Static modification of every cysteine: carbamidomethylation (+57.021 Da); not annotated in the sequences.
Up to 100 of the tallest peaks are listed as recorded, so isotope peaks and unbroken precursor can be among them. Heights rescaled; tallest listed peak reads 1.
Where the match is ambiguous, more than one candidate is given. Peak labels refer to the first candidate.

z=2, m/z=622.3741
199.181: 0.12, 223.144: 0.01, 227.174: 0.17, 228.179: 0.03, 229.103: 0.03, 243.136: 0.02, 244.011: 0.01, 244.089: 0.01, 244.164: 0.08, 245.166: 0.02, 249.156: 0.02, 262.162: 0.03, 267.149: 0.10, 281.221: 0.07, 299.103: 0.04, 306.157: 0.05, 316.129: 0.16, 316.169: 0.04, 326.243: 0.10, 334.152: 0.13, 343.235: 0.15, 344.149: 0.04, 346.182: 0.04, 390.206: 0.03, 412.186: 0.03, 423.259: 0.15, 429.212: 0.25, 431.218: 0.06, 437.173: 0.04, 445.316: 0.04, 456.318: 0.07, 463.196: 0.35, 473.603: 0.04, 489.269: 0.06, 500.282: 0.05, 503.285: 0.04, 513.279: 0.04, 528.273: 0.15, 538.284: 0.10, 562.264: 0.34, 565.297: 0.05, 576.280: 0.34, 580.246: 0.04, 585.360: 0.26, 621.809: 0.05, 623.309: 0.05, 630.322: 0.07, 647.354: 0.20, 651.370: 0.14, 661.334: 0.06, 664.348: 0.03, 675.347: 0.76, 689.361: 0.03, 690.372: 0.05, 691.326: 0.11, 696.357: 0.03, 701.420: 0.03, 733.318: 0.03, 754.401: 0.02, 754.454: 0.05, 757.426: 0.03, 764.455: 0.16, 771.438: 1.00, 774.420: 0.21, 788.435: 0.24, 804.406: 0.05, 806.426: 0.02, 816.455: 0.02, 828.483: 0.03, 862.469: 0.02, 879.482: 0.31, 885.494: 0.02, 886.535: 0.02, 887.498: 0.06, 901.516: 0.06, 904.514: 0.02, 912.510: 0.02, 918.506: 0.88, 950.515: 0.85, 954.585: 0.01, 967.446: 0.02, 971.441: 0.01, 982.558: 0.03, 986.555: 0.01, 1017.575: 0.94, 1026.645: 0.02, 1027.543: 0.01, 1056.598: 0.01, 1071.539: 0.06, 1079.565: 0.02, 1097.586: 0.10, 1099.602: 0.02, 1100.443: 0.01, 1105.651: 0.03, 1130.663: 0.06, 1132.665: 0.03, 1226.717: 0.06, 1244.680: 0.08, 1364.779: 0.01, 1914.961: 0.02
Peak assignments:
m/z 244.164: y2
m/z 343.235: y3
m/z 456.318: y4
m/z 585.360: y5
m/z 771.438: y6
m/z 918.506: y7
m/z 1017.575: y8
m/z 1130.663: y9
m/z 227.174: b2
m/z 326.243: b3
m/z 788.435: b6
m/z 901.516: b7
m/z 500.282: y8-H2O(2+)
m/z 199.181: a2
m/z 429.212: int. WEI
m/z 463.196: int. FWE
m/z 562.264: int. VFWE
m/z 576.280: int. FWEI
m/z 228.179: b2+i
m/z 245.166: y2+i
Potential peptides:
#1 LLVFWEIVPK 99%
Elemental formula: C64H98N12O13 | Calculated mass: 1242.7376 Da | Matched intensity: 49% | Protein match: Coatomer subunit beta (Copb1, Q9JIF7) | Residues: 78-87 | Observed mass: 1242.734 Da | Cleavage: one end was not made by the enzyme | Order not fixed by the main ion series: P9-K10

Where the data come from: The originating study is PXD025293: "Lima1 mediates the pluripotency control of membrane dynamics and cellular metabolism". This one is from Mus musculus. Recorded for this sample: treatment: proximity-dependent biotinylation of Lima1 interactors; extract: anti-biotin antibody enrichment of biotinylated peptides. Proteolysis: trypsin. Instrument: timsTOF Pro. Note that fragments of known charge are reported as if singly charged.